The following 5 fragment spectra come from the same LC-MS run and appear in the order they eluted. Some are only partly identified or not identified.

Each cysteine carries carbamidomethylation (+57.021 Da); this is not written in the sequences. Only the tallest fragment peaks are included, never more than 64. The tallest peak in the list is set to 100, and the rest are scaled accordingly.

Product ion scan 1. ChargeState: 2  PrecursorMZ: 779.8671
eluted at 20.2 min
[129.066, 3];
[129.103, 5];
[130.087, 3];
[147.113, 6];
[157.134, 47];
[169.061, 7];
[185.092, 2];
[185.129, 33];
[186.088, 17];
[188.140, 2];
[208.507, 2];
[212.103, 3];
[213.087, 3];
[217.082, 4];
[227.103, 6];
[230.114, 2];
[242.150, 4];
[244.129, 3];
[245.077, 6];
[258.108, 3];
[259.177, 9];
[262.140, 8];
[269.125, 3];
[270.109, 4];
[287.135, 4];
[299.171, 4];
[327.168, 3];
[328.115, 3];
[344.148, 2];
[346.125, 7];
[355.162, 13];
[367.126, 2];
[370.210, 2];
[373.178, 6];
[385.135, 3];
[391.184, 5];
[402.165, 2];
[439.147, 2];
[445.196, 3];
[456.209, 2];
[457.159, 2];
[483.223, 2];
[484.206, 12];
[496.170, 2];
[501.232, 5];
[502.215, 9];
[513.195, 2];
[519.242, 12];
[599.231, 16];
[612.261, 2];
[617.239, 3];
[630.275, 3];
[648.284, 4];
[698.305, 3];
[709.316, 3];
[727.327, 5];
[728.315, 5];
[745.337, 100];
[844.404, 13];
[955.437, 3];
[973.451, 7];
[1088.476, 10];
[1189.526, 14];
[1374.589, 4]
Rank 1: ALGQTDEVPEQEDK (0.99)
Theoretical neutral mass: 1557.7158 Da
Ions assigned:
[129.066, 3] <unassigned>;
[129.103, 5] <y1-H2O>;
[130.087, 3] <y1-NH3>;
[147.113, 6] <y1>;
[157.134, 47] <a2>;
[169.061, 7] <unassigned>;
[185.092, 2] <unassigned>;
[185.129, 33] <b2>;
[186.088, 17] <internal GQ>;
[188.140, 2] <unassigned>;
[208.507, 2] <unassigned>;
[212.103, 3] <internal QT-H2O>;
[213.087, 3] <unassigned>;
[217.082, 4] <internal TD>;
[227.103, 6] <internal PE>;
[230.114, 2] <internal QT>;
[242.150, 4] <b3>;
[244.129, 3] <y2-H2O>;
[245.077, 6] <internal DE>;
[258.108, 3] <internal EQ>;
[259.177, 9] <unassigned>;
[262.140, 8] <y2>;
[269.125, 3] <internal GQT-H2O>;
[270.109, 4] <unassigned>;
[287.135, 4] <internal GQT>;
[299.171, 4] <internal LGQ>;
[327.168, 3] <unassigned>;
[328.115, 3] <internal TDE-H2O>;
[344.148, 2] <internal DEV>;
[346.125, 7] <internal TDE>;
[355.162, 13] <internal PEQ>;
[367.126, 2] <unassigned>;
[370.210, 2] <b4>;
[373.178, 6] <unassigned>;
[385.135, 3] <unassigned>;
[391.184, 5] <y3>;
[402.165, 2] <internal GQTD>;
[439.147, 2] <unassigned>;
[445.196, 3] <internal TDEV>;
[456.209, 2] <unassigned>;
[457.159, 2] <unassigned>;
[483.223, 2] <unassigned>;
[484.206, 12] <internal PEQE>;
[496.170, 2] <unassigned>;
[501.232, 5] <y4-H2O>;
[502.215, 9] <y4-NH3>;
[513.195, 2] <unassigned>;
[519.242, 12] <y4>;
[599.231, 16] <internal PEQED>;
[612.261, 2] <unassigned>;
[617.239, 3] <unassigned>;
[630.275, 3] <y5-H2O>;
[648.284, 4] <y5>;
[698.305, 3] <b7-NH3>;
[709.316, 3] <unassigned>;
[727.327, 5] <y6-H2O>;
[728.315, 5] <y6-NH3>;
[745.337, 100] <y6>;
[844.404, 13] <y7>;
[955.437, 3] <y8-H2O>;
[973.451, 7] <y8>;
[1088.476, 10] <y9>;
[1189.526, 14] <y10>;
[1374.589, 4] <unassigned>

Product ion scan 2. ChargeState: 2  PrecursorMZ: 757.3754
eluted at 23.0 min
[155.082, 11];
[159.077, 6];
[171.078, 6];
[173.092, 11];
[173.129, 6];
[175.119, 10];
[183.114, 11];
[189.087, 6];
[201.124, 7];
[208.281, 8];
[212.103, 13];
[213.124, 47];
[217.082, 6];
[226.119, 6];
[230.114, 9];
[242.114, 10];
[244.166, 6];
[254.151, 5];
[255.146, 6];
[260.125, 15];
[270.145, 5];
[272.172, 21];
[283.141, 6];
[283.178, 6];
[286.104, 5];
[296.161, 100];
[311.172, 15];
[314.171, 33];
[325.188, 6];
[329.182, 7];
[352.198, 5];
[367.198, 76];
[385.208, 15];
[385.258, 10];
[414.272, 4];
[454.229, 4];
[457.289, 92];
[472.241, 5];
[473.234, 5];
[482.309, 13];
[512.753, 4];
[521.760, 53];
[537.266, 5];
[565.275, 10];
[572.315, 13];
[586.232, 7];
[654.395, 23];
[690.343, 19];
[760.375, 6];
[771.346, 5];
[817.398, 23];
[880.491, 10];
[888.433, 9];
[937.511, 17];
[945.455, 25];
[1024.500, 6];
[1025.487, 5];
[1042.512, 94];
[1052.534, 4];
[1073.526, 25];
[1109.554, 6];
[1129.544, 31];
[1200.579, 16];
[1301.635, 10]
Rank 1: STDTGDGPEPATPLR (0.85)
Theoretical neutral mass: 1512.7056 Da
Ions assigned:
[155.082, 11] <unassigned>;
[159.077, 6] <unassigned>;
[171.078, 6] <b2-H2O>;
[173.092, 11] <unassigned>;
[173.129, 6] <unassigned>;
[175.119, 10] <y1>;
[183.114, 11] <unassigned>;
[189.087, 6] <b2>;
[201.124, 7] <unassigned>;
[208.281, 8] <unassigned>;
[212.103, 13] <unassigned>;
[213.124, 47] <unassigned>;
[217.082, 6] <unassigned>;
[226.119, 6] <unassigned>;
[230.114, 9] <unassigned>;
[242.114, 10] <unassigned>;
[244.166, 6] <unassigned>;
[254.151, 5] <unassigned>;
[255.146, 6] <unassigned>;
[260.125, 15] <unassigned>;
[270.145, 5] <unassigned>;
[272.172, 21] <unassigned>;
[283.141, 6] <unassigned>;
[283.178, 6] <unassigned>;
[286.104, 5] <b3-H2O>;
[296.161, 100] <unassigned>;
[311.172, 15] <unassigned>;
[314.171, 33] <unassigned>;
[325.188, 6] <unassigned>;
[329.182, 7] <unassigned>;
[352.198, 5] <unassigned>;
[367.198, 76] <unassigned>;
[385.208, 15] <unassigned>;
[385.258, 10] <y3>;
[414.272, 4] <unassigned>;
[454.229, 4] <unassigned>;
[457.289, 92] <unassigned>;
[472.241, 5] <unassigned>;
[473.234, 5] <unassigned>;
[482.309, 13] <unassigned>;
[512.753, 4] <unassigned>;
[521.760, 53] <unassigned>;
[537.266, 5] <unassigned>;
[565.275, 10] <unassigned>;
[572.315, 13] <unassigned>;
[586.232, 7] <unassigned>;
[654.395, 23] <y6>;
[690.343, 19] <unassigned>;
[760.375, 6] <unassigned>;
[771.346, 5] <unassigned>;
[817.398, 23] <unassigned>;
[880.491, 10] <y8>;
[888.433, 9] <unassigned>;
[937.511, 17] <y9>;
[945.455, 25] <unassigned>;
[1024.500, 6] <unassigned>;
[1025.487, 5] <unassigned>;
[1042.512, 94] <unassigned>;
[1052.534, 4] <y10>;
[1073.526, 25] <unassigned>;
[1109.554, 6] <y11>;
[1129.544, 31] <unassigned>;
[1200.579, 16] <unassigned>;
[1301.635, 10] <unassigned>

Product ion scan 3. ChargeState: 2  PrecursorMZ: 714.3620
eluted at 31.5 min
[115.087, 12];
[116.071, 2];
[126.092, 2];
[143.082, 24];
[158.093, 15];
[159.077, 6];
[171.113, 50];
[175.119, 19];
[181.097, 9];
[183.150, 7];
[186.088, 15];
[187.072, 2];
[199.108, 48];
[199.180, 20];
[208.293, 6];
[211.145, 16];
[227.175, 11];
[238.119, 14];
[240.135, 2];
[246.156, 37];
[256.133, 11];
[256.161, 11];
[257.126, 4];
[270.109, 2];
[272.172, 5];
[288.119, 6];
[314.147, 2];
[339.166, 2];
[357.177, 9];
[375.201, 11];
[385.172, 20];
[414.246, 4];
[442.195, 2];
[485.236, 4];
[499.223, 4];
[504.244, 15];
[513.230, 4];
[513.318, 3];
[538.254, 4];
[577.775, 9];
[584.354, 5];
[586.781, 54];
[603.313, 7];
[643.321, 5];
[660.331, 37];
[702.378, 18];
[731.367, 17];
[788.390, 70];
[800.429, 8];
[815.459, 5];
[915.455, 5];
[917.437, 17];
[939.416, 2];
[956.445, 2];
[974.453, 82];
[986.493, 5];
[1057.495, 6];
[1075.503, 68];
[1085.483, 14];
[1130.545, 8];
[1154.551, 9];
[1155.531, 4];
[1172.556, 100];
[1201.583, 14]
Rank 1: AALPTGEGAGVEEAR (0.99)
Theoretical neutral mass: 1426.7052 Da
Ions assigned:
[115.087, 12] <a2>;
[116.071, 2] <unassigned>;
[126.092, 2] <unassigned>;
[143.082, 24] <b2>;
[158.093, 15] <y1-NH3>;
[159.077, 6] <internal TG>;
[171.113, 50] <internal PT-CO>;
[175.119, 19] <y1>;
[181.097, 9] <internal PT-H2O>;
[183.150, 7] <internal LP-CO>;
[186.088, 15] <internal GAG>;
[187.072, 2] <internal GE>;
[199.108, 48] <internal PT>;
[199.180, 20] <unassigned>;
[208.293, 6] <unassigned>;
[211.145, 16] <internal LP>;
[227.175, 11] <unassigned>;
[238.119, 14] <unassigned>;
[240.135, 2] <unassigned>;
[246.156, 37] <y2>;
[256.133, 11] <unassigned>;
[256.161, 11] <unassigned>;
[257.126, 4] <unassigned>;
[270.109, 2] <internal TGE-H2O>;
[272.172, 5] <unassigned>;
[288.119, 6] <internal TGE>;
[314.147, 2] <unassigned>;
[339.166, 2] <unassigned>;
[357.177, 9] <internal AGVE>;
[375.201, 11] <y3>;
[385.172, 20] <internal PTGE>;
[414.246, 4] <unassigned>;
[442.195, 2] <internal PTGEG>;
[485.236, 4] <unassigned>;
[499.223, 4] <unassigned>;
[504.244, 15] <y4>;
[513.230, 4] <internal PTGEGA>;
[513.318, 3] <unassigned>;
[538.254, 4] <y11^2+>;
[577.775, 9] <y12-H2O^2+>;
[584.354, 5] <unassigned>;
[586.781, 54] <y12^2+>;
[603.313, 7] <y5>;
[643.321, 5] <y13^2+>;
[660.331, 37] <y6>;
[702.378, 18] <unassigned>;
[731.367, 17] <y7>;
[788.390, 70] <y8>;
[800.429, 8] <unassigned>;
[815.459, 5] <unassigned>;
[915.455, 5] <unassigned>;
[917.437, 17] <y9>;
[939.416, 2] <unassigned>;
[956.445, 2] <y10-H2O>;
[974.453, 82] <y10>;
[986.493, 5] <unassigned>;
[1057.495, 6] <y11-H2O>;
[1075.503, 68] <y11>;
[1085.483, 14] <unassigned>;
[1130.545, 8] <unassigned>;
[1154.551, 9] <y12-H2O>;
[1155.531, 4] <y12-NH3>;
[1172.556, 100] <y12>;
[1201.583, 14] <unassigned>

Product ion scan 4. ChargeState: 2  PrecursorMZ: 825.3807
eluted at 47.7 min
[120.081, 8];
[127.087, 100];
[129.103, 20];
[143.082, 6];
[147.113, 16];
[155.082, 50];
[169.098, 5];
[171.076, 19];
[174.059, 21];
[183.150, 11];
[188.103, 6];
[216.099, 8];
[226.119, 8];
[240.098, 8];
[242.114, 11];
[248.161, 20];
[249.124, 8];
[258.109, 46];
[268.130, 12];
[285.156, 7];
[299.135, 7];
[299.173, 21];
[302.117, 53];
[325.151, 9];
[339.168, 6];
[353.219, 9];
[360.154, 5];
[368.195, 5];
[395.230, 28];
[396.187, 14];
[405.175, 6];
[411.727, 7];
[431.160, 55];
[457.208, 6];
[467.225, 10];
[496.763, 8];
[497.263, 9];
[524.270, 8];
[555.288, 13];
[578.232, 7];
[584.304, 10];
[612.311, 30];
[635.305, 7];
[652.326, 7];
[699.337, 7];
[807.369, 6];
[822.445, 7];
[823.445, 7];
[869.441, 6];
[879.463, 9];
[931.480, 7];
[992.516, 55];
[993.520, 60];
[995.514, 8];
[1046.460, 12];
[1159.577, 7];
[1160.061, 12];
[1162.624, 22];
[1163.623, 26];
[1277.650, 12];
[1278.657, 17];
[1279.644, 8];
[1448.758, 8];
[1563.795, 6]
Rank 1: HAMKQAVMEMMSQK (0.50); or SQPAGMTSAVMEAGNAK (0.10)
Ions assigned (first sequence):
[120.081, 8] <unassigned>;
[127.087, 100] <unassigned>;
[129.103, 20] <y1-H2O>;
[143.082, 6] <unassigned>;
[147.113, 16] <y1>;
[155.082, 50] <unassigned>;
[169.098, 5] <unassigned>;
[171.076, 19] <unassigned>;
[174.059, 21] <unassigned>;
[183.150, 11] <unassigned>;
[188.103, 6] <unassigned>;
[216.099, 8] <unassigned>;
[226.119, 8] <unassigned>;
[240.098, 8] <unassigned>;
[242.114, 11] <unassigned>;
[248.161, 20] <unassigned>;
[249.124, 8] <unassigned>;
[258.109, 46] <unassigned>;
[268.130, 12] <unassigned>;
[285.156, 7] <unassigned>;
[299.135, 7] <unassigned>;
[299.173, 21] <unassigned>;
[302.117, 53] <unassigned>;
[325.151, 9] <unassigned>;
[339.168, 6] <unassigned>;
[353.219, 9] <unassigned>;
[360.154, 5] <unassigned>;
[368.195, 5] <unassigned>;
[395.230, 28] <unassigned>;
[396.187, 14] <unassigned>;
[405.175, 6] <unassigned>;
[411.727, 7] <unassigned>;
[431.160, 55] <unassigned>;
[457.208, 6] <unassigned>;
[467.225, 10] <unassigned>;
[496.763, 8] <unassigned>;
[497.263, 9] <unassigned>;
[524.270, 8] <unassigned>;
[555.288, 13] <unassigned>;
[578.232, 7] <unassigned>;
[584.304, 10] <unassigned>;
[612.311, 30] <unassigned>;
[635.305, 7] <unassigned>;
[652.326, 7] <unassigned>;
[699.337, 7] <unassigned>;
[807.369, 6] <unassigned>;
[822.445, 7] <unassigned>;
[823.445, 7] <unassigned>;
[869.441, 6] <unassigned>;
[879.463, 9] <unassigned>;
[931.480, 7] <unassigned>;
[992.516, 55] <unassigned>;
[993.520, 60] <unassigned>;
[995.514, 8] <unassigned>;
[1046.460, 12] <unassigned>;
[1159.577, 7] <unassigned>;
[1160.061, 12] <unassigned>;
[1162.624, 22] <unassigned>;
[1163.623, 26] <unassigned>;
[1277.650, 12] <unassigned>;
[1278.657, 17] <unassigned>;
[1279.644, 8] <unassigned>;
[1448.758, 8] <unassigned>;
[1563.795, 6] <unassigned>

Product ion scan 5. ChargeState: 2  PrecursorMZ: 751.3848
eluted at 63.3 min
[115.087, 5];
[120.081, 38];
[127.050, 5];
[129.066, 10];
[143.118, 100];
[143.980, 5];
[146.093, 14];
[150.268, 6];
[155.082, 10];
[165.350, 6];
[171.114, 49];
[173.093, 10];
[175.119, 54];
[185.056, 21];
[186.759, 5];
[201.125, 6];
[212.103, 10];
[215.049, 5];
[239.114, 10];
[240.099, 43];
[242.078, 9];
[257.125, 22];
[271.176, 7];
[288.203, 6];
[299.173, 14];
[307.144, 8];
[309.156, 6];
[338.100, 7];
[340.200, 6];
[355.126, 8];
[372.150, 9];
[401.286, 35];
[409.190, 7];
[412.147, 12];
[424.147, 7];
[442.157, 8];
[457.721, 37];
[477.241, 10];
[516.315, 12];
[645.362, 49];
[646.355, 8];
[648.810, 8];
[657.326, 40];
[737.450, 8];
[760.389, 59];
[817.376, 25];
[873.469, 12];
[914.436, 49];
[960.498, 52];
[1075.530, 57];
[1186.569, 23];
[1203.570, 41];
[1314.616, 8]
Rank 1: AVQQDSLDEDLIR (0.99)
Theoretical neutral mass: 1500.7420 Da
Ions assigned:
[115.087, 5] <unassigned>;
[120.081, 38] <unassigned>;
[127.050, 5] <unassigned>;
[129.066, 10] <unassigned>;
[143.118, 100] <a2>;
[143.980, 5] <unassigned>;
[146.093, 14] <unassigned>;
[150.268, 6] <unassigned>;
[155.082, 10] <unassigned>;
[165.350, 6] <unassigned>;
[171.114, 49] <b2>;
[173.093, 10] <unassigned>;
[175.119, 54] <y1>;
[185.056, 21] <unassigned>;
[186.759, 5] <unassigned>;
[201.125, 6] <internal SL>;
[212.103, 10] <unassigned>;
[215.049, 5] <unassigned>;
[239.114, 10] <unassigned>;
[240.099, 43] <unassigned>;
[242.078, 9] <unassigned>;
[257.125, 22] <internal QQ>;
[271.176, 7] <a3>;
[288.203, 6] <y2>;
[299.173, 14] <b3>;
[307.144, 8] <unassigned>;
[309.156, 6] <unassigned>;
[338.100, 7] <unassigned>;
[340.200, 6] <unassigned>;
[355.126, 8] <unassigned>;
[372.150, 9] <internal QQD>;
[401.286, 35] <y3>;
[409.190, 7] <unassigned>;
[412.147, 12] <unassigned>;
[424.147, 7] <unassigned>;
[442.157, 8] <unassigned>;
[457.721, 37] <unassigned>;
[477.241, 10] <unassigned>;
[516.315, 12] <y4>;
[645.362, 49] <y5>;
[646.355, 8] <unassigned>;
[648.810, 8] <unassigned>;
[657.326, 40] <y11-H2O^2+>;
[737.450, 8] <unassigned>;
[760.389, 59] <y6>;
[817.376, 25] <unassigned>;
[873.469, 12] <y7>;
[914.436, 49] <unassigned>;
[960.498, 52] <y8>;
[1075.530, 57] <y9>;
[1186.569, 23] <y10-NH3>;
[1203.570, 41] <y10>;
[1314.616, 8] <y11-NH3>

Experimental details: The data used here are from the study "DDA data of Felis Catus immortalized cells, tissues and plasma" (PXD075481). The specimen is from Felis catus. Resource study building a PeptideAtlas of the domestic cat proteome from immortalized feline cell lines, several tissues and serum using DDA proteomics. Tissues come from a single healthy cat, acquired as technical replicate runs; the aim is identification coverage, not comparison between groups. Recorded for this sample: material: brain tissue; health: healthy. Digestion enzyme: trypsin. Acquired on Q Exactive HF with HCD.